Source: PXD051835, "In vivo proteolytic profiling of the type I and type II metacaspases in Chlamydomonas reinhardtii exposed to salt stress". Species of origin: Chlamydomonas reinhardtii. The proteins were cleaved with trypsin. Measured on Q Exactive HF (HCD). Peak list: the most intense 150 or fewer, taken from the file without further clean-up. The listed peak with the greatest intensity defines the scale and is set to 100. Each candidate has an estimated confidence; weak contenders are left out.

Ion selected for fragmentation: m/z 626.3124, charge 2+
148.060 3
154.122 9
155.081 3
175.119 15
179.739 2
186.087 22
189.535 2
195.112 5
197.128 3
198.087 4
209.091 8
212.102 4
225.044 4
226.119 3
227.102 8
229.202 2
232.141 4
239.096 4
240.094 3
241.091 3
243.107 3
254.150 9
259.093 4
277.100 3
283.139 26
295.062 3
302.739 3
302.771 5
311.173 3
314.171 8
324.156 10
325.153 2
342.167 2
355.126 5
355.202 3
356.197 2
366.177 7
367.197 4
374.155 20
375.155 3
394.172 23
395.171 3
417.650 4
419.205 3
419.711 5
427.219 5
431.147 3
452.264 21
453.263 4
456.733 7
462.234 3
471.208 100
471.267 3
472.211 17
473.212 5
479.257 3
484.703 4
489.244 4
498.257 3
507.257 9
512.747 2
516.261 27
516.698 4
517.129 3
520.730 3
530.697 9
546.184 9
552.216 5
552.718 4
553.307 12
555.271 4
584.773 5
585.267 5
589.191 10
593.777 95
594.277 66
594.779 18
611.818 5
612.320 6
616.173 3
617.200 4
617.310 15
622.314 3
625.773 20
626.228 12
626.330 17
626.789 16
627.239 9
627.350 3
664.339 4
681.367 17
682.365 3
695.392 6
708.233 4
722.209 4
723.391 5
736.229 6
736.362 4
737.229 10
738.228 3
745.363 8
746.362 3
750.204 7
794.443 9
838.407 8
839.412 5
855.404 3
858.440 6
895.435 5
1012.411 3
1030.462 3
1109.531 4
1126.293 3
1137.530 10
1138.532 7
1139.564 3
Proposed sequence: [-17.0265]-QPGQLQTPPM[+15.9949]R [99%]
Formula: C53H86N16O17S | Monoisotopic mass: 1250.6078 Da | Precursor mass error: +2.0 ppm | Share of listed intensity explained: 19% | Bonds covered: 7 of 10 | Source protein: SET domain-containing protein (CHLRE_17g742700v5, A0A2K3CRV2) | Location: 1222-1232 | Species: Chlamydomonas reinhardtii
Assignments: 175.119: y1, 209.091: b2, 366.177: a4, 394.172: b4, 395.171: b4 13C, 419.205: y3, 452.264: y4-CH4SO, 453.263: y4-CH4SO 13C, 489.244: b5-H2O, 507.257: b5, 516.261: y4, 553.307: y5-CH4SO, 617.310: y5, 681.367: y6-CH4SO, 682.365: y6-CH4SO 13C, 736.362: b7, 745.363: y6, 746.362: y6 13C, 858.440: y7